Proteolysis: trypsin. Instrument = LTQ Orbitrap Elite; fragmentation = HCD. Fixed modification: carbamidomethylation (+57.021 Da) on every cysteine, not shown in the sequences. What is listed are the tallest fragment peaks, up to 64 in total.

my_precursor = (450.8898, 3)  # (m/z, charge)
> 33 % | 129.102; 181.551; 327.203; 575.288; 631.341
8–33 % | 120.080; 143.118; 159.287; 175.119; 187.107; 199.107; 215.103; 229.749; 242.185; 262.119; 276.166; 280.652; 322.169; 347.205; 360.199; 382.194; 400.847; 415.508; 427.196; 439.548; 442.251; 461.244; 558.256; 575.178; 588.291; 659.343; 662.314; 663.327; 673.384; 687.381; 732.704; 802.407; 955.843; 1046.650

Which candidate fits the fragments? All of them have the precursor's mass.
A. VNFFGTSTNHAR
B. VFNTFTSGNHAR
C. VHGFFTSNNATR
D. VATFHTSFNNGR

C fits best. How many b and y ions match? 1 for A, 1 for B, 7 for C and 1 for D.

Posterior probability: 0.99
Annotated peaks: 120.080 [Imm-F]; 175.119 [y1]; 276.166 [y2]; 347.205 [y3]; 461.244 [y4]; 558.256 [y5-NH3]; 575.288 [y5]; 588.291 [b5]; 662.314 [y6]